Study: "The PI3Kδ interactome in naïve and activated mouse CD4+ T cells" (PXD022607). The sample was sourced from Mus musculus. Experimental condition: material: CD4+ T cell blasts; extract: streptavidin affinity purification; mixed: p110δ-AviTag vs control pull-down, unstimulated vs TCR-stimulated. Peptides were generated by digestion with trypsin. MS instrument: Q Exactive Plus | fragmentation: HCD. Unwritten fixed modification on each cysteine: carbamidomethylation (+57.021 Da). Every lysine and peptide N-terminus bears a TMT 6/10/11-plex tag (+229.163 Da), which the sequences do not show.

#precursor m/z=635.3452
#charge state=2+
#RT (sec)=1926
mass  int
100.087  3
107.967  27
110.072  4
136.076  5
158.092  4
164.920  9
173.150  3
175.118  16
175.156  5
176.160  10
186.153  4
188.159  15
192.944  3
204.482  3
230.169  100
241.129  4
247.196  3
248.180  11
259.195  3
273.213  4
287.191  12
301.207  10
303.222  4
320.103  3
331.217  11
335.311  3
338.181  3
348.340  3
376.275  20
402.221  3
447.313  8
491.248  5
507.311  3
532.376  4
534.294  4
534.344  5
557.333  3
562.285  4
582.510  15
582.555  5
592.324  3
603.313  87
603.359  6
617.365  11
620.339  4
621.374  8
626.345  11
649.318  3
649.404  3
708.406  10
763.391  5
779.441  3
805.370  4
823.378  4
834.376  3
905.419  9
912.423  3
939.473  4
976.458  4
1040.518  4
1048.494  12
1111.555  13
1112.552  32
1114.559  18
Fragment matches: y1 +K at 376.275, y2 +A at 447.313, y3 +S at 534.344, y4 +S at 621.374, y5 +S at 708.406, y6 +A at 779.441, y7 +C at 939.473, b1 +T at 331.217, b2 +C at 491.248, b3 +A at 562.285, b4 +S at 649.318, b6 +SS at 823.378, y4-18 at 603.359, b6-18 at 805.370, a1 at 303.222, a3 at 534.294, prec-18(2+) at 626.345, intact tag at 230.169
First choice: TCASSSAK
Confidence: very strong, 99%
Runners-up: none found
Modifications: only the fixed ones | Mass error: -3.3 ppm | Explained intensity: 34% | Bonds covered: 7 of 7 | Taxon: Mus musculus | Measured neutral mass: 1268.676 Da | Residues the ladder does not order: none